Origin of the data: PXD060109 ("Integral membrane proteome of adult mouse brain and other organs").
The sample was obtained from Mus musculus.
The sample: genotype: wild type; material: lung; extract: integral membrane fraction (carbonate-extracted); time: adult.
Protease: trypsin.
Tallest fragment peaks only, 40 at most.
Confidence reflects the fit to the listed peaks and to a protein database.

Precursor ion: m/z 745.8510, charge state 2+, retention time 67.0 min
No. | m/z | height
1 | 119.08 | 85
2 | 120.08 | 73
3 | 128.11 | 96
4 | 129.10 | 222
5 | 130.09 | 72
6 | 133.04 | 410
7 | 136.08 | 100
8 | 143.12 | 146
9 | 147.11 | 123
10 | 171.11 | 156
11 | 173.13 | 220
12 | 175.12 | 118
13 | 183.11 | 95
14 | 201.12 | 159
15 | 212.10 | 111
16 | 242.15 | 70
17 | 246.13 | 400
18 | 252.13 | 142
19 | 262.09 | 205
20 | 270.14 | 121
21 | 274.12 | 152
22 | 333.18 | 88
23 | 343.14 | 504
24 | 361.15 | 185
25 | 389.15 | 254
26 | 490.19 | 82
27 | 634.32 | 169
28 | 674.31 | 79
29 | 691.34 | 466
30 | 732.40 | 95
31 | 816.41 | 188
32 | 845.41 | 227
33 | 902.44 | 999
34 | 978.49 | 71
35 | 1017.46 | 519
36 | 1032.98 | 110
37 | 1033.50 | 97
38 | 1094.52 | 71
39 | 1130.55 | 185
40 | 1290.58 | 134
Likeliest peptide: VTC[Carbamidomethyl]IDPNPNFE[Carbamidomethyl]K
Posterior probability: 0.90
Lower-ranked matches: none in contention
Modified residues: carbamidomethylation on C3 and carbamidomethylation on E11
Molecular formula: C64H99N17O22S
Calculated monoisotopic mass: 1489.6871 Da
Explained intensity: 74%
Cleavages seen: 7 of 11
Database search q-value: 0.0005
Neutral mass: 1489.687 Da
Order taken from the database: V1-T2, P6-N7, P8-F10
Fragment annotation:
m/z 120.08: immonium F
m/z 129.10: y_1-H2O
m/z 130.09: y_1-NH3
m/z 133.04: immonium C(cam)
m/z 147.11: y_1
m/z 173.13: a_2
m/z 183.11: b_2-H2O
m/z 201.12: b_2
m/z 212.10: internal-PN
m/z 246.13: internal-C[Carbamidomethyl]I-CO
m/z 262.09: internal-TC[Carbamidomethyl]
m/z 274.12: internal-C[Carbamidomethyl]I
m/z 333.18: y_2
m/z 343.14: b_3-H2O
m/z 361.15: b_3
m/z 389.15: internal-C[Carbamidomethyl]ID
m/z 490.19: internal-TC[Carbamidomethyl]ID
m/z 674.31: y_5-NH3
m/z 691.34: y_5
m/z 902.44: y_7
m/z 1017.46: y_8
m/z 1130.55: y_9
m/z 1290.58: y_10